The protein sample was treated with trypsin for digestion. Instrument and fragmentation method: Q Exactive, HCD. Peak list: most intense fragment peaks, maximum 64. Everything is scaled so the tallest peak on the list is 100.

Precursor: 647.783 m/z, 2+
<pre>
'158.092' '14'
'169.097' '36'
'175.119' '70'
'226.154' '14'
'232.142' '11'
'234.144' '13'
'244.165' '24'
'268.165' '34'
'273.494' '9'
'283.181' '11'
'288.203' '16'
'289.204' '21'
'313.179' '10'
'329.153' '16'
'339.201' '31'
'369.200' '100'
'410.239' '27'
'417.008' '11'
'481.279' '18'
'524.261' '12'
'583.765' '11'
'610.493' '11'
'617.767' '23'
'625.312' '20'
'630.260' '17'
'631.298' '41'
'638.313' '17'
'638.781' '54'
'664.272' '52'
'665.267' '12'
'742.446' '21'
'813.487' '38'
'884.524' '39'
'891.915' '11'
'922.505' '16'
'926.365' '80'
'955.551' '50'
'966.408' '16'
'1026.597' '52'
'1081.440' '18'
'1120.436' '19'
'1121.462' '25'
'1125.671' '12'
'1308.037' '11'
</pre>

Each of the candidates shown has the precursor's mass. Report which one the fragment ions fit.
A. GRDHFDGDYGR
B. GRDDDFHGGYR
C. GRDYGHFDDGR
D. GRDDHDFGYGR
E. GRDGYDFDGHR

E, GRDGYDFDGHR. In terms of matched b and y ions, the counts are 6 for A, 5 for B, 6 for C, 6 for D and 9 for E.

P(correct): 98%
Assigned peaks:
175.119  y1
369.200  y3
631.298  y5
966.408  y8
1081.440  y9
329.153  b3
664.272  b6
926.365  b8
1120.436  b10
158.092  y1-NH3
638.781  precursor-H2O(2+)